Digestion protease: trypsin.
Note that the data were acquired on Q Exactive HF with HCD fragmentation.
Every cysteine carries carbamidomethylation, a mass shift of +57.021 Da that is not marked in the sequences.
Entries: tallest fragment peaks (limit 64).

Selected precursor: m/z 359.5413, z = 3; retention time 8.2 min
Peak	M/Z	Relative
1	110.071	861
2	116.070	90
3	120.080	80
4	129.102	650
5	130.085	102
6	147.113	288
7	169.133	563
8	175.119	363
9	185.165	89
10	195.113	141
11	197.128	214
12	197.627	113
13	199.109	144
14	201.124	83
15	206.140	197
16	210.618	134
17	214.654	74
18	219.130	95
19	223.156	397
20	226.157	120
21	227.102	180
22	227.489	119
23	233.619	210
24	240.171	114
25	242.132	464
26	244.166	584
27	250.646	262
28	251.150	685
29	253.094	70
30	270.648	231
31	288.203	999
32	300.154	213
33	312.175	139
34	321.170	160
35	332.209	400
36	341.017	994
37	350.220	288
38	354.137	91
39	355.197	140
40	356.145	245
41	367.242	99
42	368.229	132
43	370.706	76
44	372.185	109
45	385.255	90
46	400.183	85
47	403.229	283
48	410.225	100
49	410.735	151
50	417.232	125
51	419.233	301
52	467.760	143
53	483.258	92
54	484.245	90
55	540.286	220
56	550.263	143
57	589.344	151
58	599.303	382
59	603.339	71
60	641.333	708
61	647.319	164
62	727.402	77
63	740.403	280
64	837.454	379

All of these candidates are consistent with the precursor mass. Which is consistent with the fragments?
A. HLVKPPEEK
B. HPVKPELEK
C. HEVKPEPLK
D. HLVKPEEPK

The answer is D, HLVKPEEPK. The counts of b and y ions that match are 6 for A, 1 for B, 1 for C and 8 for D.

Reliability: confident, 99%
Peak assignments:
110.071 imm H
129.102 y1-H2O
130.085 y1-NH3
147.113 y1
223.156 a2
226.157 y2-H2O
244.166 y2
251.150 b2
300.154 y5^2
332.209 b3-H2O
350.220 b3
355.197 y3-H2O
356.145 internal-PEE
417.232 b7^2
484.245 y4-H2O
599.303 y5
727.402 y6